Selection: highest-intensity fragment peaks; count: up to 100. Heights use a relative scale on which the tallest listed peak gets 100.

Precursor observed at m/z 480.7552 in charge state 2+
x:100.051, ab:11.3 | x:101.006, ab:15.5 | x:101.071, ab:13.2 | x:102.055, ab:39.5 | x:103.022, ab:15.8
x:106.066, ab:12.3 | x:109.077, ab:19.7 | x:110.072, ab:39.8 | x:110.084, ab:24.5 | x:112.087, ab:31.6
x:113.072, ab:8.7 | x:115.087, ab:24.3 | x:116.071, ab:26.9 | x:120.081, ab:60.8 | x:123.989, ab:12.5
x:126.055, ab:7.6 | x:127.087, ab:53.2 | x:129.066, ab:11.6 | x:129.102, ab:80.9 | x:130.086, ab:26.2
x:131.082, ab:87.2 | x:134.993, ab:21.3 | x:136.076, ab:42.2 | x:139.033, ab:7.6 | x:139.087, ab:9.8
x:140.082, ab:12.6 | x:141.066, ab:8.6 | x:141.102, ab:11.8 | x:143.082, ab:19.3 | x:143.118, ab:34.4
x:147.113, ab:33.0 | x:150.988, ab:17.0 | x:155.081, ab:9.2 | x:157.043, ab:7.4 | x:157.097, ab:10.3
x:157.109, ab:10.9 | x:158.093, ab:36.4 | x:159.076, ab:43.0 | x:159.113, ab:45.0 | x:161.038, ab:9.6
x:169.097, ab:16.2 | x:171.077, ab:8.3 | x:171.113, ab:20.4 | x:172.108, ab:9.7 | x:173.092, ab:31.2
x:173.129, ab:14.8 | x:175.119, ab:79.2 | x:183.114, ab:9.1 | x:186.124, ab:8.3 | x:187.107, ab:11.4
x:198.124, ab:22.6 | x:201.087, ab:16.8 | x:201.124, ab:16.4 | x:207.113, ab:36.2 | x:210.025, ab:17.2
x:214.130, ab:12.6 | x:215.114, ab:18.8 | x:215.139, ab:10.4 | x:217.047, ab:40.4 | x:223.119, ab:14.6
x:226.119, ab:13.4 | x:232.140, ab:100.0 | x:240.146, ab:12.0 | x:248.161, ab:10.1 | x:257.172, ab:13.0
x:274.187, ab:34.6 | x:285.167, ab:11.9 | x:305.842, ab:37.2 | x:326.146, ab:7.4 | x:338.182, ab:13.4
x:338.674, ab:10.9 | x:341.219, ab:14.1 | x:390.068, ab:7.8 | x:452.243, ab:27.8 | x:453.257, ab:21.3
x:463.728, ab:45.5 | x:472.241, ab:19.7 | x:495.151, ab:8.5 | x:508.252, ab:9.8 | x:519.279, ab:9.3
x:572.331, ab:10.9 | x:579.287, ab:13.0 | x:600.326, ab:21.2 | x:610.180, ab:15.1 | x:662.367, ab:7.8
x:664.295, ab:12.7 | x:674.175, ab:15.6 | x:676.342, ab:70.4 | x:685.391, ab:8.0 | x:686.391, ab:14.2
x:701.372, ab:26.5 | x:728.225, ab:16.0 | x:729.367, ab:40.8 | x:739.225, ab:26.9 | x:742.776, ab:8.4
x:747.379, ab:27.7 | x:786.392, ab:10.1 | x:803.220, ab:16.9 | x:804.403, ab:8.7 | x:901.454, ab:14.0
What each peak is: [(232.140, "y2"), (175.119, "y1"), (676.342, "y6"), (120.081, "immonium F"), (729.367, "b6"), (102.055, "immonium E"), (158.093, "y1-17"), (112.087, "immonium R-17"), (747.379, "y7"), (701.372, "a6"), (453.257, "b4"), (600.326, "b5"), (472.241, "precursor-17^2+"), (215.114, "y2-17"), (257.172, "a2"), (579.287, "y5"), (214.130, "b1"), (285.167, "b2"), (572.331, "a5"), (157.109, "y1-18"), (338.674, "y6^2+"), (786.392, "b7"), (508.252, "y4")]
Likeliest peptide: [Carbamidomethyl]-RAPAFEGR
Confidence: 85%
Alternative assignments: nothing close
Formula: C41H65N15O12
Share of listed intensity explained: 31%
Backbone bonds with an ion: 7 of 7
Precursor neutral mass: 959.496 Da

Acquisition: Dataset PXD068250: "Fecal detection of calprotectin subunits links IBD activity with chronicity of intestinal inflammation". Sample organism: Homo sapiens. Enzyme: trypsin. The instrument in this experiment was Orbitrap Eclipse; ions were fragmented by HCD.